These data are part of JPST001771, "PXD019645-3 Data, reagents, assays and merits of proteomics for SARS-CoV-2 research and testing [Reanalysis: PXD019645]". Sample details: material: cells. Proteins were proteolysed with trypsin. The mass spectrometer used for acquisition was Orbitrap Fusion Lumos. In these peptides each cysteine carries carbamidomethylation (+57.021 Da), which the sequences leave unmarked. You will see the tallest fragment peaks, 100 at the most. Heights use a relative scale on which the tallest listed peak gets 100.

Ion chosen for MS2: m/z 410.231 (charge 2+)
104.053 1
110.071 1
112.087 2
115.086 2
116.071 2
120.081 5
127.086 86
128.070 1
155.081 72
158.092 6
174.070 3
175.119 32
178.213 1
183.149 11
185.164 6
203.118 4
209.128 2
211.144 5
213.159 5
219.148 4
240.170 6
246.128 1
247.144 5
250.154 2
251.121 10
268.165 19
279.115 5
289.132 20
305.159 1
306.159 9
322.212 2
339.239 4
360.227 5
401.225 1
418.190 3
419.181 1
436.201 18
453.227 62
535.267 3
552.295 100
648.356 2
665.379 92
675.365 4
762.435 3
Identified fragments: {"y1": 175.119, "y2": 306.159, "y3": 453.227, "y4": 552.295, "y5": 665.379, "y6": 762.435, "b2": 155.081, "b3": 268.165, "y1-NH3": 158.092, "y2-NH3": 289.132, "y3-NH3": 436.201, "y4-NH3": 535.267, "y5-NH3": 648.356, "b3-H2O": 250.154, "a2": 127.086, "a3": 240.170, "parent-H2O²⁺": 401.225, "PL-CO internal": 183.149, "LV-CO internal": 185.164, "PL internal": 211.144, "LV internal": 213.159, "VF-CO internal": 219.148, "VF internal": 247.144, "FM-CO internal": 251.121, "FM internal": 279.115, "LVF internal": 360.227, "imm M": 104.053, "imm R-NH3": 112.087, "imm F": 120.081}
Ranking:
  GPLVFMR | secure, 99%
Theoretical neutral mass: 818.4473 Da
Backbone bonds with an ion: 6 of 6
Residues whose order the peaks leave open: none